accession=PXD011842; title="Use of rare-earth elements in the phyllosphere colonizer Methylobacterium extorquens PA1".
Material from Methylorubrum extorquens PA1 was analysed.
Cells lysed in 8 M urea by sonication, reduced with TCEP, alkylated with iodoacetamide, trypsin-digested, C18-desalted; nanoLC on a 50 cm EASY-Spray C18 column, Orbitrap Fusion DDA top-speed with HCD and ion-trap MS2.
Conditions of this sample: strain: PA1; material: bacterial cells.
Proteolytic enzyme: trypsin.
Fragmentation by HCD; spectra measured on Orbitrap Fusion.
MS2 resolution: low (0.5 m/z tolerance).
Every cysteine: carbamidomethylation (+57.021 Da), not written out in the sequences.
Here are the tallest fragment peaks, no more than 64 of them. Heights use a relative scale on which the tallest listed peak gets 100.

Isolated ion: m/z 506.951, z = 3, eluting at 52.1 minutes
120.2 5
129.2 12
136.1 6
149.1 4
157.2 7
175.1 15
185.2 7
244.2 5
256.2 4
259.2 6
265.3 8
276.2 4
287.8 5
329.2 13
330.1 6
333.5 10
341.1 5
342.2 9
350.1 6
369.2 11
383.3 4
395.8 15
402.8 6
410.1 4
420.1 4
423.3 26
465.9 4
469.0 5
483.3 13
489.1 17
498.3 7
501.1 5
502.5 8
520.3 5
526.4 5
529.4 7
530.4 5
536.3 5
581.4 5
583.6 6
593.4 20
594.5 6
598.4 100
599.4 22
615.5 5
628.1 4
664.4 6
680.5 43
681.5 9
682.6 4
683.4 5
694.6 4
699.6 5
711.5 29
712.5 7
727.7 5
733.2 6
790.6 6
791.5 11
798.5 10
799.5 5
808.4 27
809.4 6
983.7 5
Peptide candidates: {"RVLNDIQSGIFTR": 0.99}
Modified residues: none
Molecular formula: C66H111N21O20
Monoisotopic mass: 1517.8314 Da
Intensity explained: 60%
Backbone bonds with an ion: 10 of 12
From protein: Ketol-acid reductoisomerase (NADP(+)) (ilvC, A9VZF3)
Organism: Methylorubrum extorquens
Order taken from the database: R1-V2, N4-D5
Assigned peaks: 175.1 -> y1+; 276.2 -> y2+; 423.3 -> y3+; 536.3 -> y4+; 593.4 -> y5+; 680.5 -> y6+; 808.4 -> y7+; 256.2 -> b2+; 369.2 -> b3+; 185.2 -> b3++; 598.4 -> b5+; 711.5 -> b6+; 259.2 -> y2-NH3+; 395.8 -> y7-H2O++; 581.4 -> b5-NH3+; 129.2 -> a1+; 483.3 -> b4+ or b9-H2O++; 120.2 -> immonium F; 594.5 -> y5+ M+1; 599.4 -> b5+ M+1; 681.5 -> y6+ M+1; 712.5 -> b6+ M+1; 809.4 -> y7+ M+1